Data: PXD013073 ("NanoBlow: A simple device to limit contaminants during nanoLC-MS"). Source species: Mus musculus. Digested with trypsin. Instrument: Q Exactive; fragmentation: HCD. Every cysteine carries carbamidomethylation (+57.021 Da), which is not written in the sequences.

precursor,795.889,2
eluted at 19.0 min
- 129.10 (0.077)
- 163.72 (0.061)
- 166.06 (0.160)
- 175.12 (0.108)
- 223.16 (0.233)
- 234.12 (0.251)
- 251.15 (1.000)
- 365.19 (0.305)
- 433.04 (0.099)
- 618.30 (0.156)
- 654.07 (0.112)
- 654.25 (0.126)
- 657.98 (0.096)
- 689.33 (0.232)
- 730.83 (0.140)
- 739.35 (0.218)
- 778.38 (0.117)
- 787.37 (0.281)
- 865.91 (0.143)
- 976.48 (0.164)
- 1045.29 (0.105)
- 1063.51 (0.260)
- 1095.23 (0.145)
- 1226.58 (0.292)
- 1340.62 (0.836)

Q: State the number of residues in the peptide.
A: The peptide is 15 residues long.

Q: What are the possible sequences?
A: LHNYSSTVAGQNSGR
Confidence: firm, 99%
Alternative assignments: none in contention

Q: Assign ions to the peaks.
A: 175.12 -> y1 | 618.30 -> y6 | 689.33 -> y7 | 976.48 -> y10 | 1063.51 -> y11 | 1226.58 -> y12 | 1340.62 -> y13 | 739.35 -> y14(2+) | 251.15 -> b2 | 365.19 -> b3 | 730.83 -> y14-NH3(2+) | 223.16 -> a2 | 787.37 -> p-NH3(2+)

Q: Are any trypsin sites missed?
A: No, none.

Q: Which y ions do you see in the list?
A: y1, y6, y7, y10, y11, y12, y13 and y14.

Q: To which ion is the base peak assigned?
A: The annotation at m/z 251.15 is b2, which stands for the first 2 residues (LH), charge 1+.